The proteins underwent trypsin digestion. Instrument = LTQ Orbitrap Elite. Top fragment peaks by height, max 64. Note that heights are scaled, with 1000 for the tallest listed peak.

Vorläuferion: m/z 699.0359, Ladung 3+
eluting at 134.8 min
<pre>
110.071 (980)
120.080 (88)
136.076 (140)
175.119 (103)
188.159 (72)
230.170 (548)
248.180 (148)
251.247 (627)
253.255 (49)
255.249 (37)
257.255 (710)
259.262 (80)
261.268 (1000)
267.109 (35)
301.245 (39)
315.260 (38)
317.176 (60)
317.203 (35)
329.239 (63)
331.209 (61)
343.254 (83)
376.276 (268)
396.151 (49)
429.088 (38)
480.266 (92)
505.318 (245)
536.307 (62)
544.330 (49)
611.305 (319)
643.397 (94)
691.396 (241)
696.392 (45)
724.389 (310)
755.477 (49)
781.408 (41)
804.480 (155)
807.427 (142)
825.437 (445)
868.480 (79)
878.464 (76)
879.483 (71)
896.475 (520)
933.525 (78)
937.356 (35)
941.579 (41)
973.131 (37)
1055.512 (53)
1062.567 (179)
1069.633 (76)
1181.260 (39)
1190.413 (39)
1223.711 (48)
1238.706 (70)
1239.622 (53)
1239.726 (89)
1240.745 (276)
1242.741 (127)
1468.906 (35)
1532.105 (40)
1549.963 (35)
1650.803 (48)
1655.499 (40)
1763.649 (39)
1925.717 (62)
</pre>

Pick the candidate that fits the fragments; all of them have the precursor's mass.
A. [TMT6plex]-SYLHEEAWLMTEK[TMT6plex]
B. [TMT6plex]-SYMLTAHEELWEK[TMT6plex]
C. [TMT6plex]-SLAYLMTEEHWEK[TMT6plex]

B, which is [TMT6plex]-SYMLTAHEELWEK[TMT6plex].

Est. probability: 99%
What each peak is:
376.276	y1
505.318	y2
691.396	y3
804.480	y4
933.525	y5
1062.567	y6
317.203	b1
480.266	b2
611.305	b3
724.389	b4
825.437	b5
896.475	b6
807.427	b5-H2O
878.464	b6-H2O
696.392	a4
868.480	a6
267.109	HE internal
396.151	HEE internal
110.071	H immonium
136.076	Y immonium
230.170	intact tag